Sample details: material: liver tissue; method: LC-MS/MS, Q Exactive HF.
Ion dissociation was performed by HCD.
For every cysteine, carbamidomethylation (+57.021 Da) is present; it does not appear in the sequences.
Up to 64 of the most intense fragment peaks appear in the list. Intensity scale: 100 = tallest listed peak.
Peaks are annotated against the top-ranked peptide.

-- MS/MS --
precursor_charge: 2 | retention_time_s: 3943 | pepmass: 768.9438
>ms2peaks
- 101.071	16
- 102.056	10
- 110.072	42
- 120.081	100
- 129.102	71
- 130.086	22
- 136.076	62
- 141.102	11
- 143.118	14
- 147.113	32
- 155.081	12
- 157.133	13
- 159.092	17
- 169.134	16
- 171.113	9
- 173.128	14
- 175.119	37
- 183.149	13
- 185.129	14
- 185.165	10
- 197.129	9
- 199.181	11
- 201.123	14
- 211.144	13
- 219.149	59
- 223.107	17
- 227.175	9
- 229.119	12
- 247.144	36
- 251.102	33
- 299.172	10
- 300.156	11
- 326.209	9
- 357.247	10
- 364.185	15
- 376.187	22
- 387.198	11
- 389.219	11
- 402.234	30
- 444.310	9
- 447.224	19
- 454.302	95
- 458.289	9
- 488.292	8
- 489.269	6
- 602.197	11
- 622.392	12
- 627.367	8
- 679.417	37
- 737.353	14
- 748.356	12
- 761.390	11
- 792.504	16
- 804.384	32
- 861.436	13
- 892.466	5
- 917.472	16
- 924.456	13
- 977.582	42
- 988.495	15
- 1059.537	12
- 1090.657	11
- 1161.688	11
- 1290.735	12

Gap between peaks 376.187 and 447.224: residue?
The residue mass of alanine (A) is 71.037, which matches the gap of 71.037.

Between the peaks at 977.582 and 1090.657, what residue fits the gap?
A residue mass of 113.084, that of leucine or isoleucine (L/I), matches the observed gap of 113.075.

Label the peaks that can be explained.
y1 at 147.113; y3 at 357.247; y4 at 454.302; y6 at 622.392; y7 at 679.417; y8 at 792.504; y10 at 977.582; y11 at 1090.657; y12 at 1161.688; y13 at 1290.735; b2 at 247.144; b3 at 376.187; b4 at 447.224; y1-H2O at 129.102; y1-NH3 at 130.086; a2 at 219.149; int. LG-CO at 143.118; int. GP at 155.081; int. AL-CO at 157.133; int. LG at 171.113; int. PL-CO at 183.149; int. AL at 185.129; int. VE-CO at 201.123; int. PL at 211.144; int. VE at 229.119; int. LGQ at 299.172; int. VEA at 300.156; immonium Q at 101.071; immonium E at 102.056; immonium F at 120.081

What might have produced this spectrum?
FVEALGQIGPAPPLK
Est. probability: 99%
Further peaks fit a co-eluting peptide: SYLLAALGGNSSPSAK (2+), giving b2 at 251.102; b3 at 364.185; y4 at 402.234; y5 at 489.269; y9 at 804.384; y10 at 917.472; y12 at 1059.537